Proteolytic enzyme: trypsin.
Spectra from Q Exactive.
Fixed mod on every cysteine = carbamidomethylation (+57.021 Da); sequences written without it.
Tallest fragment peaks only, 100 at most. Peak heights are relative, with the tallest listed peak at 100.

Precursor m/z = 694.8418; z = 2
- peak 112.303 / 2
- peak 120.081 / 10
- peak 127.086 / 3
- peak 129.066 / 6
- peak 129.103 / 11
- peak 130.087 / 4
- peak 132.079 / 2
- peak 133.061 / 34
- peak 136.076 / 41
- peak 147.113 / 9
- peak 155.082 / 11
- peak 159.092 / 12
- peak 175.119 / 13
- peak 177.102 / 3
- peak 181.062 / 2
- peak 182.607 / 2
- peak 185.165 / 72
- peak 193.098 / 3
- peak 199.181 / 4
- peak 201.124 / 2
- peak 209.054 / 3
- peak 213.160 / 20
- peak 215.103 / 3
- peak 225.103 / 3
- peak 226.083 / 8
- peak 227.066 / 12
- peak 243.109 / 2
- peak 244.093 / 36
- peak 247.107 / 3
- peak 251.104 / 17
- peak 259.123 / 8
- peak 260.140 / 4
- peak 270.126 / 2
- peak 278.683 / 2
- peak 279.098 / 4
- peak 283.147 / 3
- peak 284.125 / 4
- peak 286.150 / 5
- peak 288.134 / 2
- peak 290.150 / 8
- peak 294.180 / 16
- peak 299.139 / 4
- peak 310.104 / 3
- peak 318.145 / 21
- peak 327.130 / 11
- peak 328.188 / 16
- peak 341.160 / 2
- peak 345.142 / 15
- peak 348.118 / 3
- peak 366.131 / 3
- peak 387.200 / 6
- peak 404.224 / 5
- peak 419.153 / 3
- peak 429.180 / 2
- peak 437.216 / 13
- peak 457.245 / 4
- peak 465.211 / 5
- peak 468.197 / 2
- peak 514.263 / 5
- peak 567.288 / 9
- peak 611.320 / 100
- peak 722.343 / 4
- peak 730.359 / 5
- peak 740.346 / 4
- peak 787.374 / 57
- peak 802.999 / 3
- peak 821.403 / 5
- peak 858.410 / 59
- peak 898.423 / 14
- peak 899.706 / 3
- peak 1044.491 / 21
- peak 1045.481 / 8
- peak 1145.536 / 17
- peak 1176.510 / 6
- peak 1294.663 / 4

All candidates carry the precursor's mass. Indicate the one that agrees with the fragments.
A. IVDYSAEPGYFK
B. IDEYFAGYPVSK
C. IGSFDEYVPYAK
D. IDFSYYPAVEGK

The peptide is IVDYSAEPGYFK (A). b and y ions matched in the spectrum: 9 for A, 1 for B, 1 for C and 1 for D.

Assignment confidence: 0.99
What each peak is:
147.113: y1
294.180: y2
457.245: y3
514.263: y4
611.320: y5
898.423: y8
1176.510: y10
213.160: b2
328.188: b3
129.103: y1-H2O
130.087: y1-NH3
722.343: y6-H2O
185.165: a2
284.125: EPG internal
318.145: PGY internal
348.118: DYS-H2O internal
366.131: DYS internal
465.211: PGYF internal
120.081: Imm-F
136.076: Imm-Y
Likely interfering peptide: DQTWAGYYTQR/2 at m/z 694.82, with y1 175.119, b2 244.093, b3 345.142, y3 404.224, y4 567.288, y6 787.374, y7 858.410, y8 1044.491, y9 1145.536